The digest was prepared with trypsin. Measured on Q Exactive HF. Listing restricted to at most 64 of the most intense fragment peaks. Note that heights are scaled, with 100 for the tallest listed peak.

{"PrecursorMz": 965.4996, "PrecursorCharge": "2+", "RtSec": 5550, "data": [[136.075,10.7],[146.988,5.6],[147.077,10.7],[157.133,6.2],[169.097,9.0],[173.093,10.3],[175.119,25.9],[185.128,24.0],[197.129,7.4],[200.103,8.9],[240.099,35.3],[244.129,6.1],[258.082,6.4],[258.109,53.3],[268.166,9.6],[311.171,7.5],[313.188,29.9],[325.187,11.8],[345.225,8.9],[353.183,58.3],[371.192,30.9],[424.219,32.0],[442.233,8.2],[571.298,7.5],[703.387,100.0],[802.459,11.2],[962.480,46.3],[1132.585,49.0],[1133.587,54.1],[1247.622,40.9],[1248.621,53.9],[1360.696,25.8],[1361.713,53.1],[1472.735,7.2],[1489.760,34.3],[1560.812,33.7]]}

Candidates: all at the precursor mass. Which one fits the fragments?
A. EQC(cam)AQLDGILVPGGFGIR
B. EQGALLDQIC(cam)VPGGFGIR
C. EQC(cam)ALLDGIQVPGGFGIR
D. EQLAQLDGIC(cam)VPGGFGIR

Result: D, EQLAQLDGIC(cam)VPGGFGIR. The b and y ion matches total 5 for A, 6 for B, 5 for C and 11 for D.

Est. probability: 99%
Peak identities:
ion	m/z
LA-CO internal	157.13
y1	175.12
LA internal	185.13
VP internal	197.13
AQ internal	200.10
b2-H2O	240.10
b2	258.11
VPGG internal	311.17
QLA internal	313.19
y3	345.23
b3-H2O	353.18
b3	371.19
b4-H2O	424.22
b4	442.23
y7	703.39
y8	802.46
y9	962.48
y11	1132.59
y11 M+1	1133.59
y12	1247.62
y12 M+1	1248.62
y13	1360.70